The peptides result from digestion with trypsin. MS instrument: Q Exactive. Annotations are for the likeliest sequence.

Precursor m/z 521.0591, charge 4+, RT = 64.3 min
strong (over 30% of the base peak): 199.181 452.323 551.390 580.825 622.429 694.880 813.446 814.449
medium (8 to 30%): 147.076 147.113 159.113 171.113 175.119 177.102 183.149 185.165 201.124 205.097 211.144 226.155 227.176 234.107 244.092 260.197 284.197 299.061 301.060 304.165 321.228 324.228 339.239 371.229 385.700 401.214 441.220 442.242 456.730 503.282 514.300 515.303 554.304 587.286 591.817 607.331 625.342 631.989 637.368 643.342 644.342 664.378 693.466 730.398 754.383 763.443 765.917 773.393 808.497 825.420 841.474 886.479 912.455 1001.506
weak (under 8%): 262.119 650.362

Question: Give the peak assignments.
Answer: {"147.11": "y1", "226.16": "b2", "260.20": "y2", "284.20": "int(LVA)", "321.23": "b3-H2O", "324.23": "int(PLL)", "339.24": "b3", "371.23": "y3-NH3", "452.32": "b4", "503.28": "y4", "551.39": "b5", "580.83": "y10 2+", "622.43": "b6", "637.37": "y11 2+", "693.47": "b7", "694.88": "y12 2+", "730.40": "y13 2+", "765.92": "y14 2+", "808.50": "b8", "841.47": "y8"}

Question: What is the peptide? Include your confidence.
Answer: KPLLVAADIYRPAAVDQLK
Confidence: near certain, 99%
Alternatives: nothing close
Probably co-isolated: IGAVHSVVFGGFSAEALHER [z=4] - b2 171.11, y1 175.12, y3 441.22, y4 554.30, y5 625.34, b7 664.38, y6 754.38, b8 763.44, y7 825.42, y8 912.46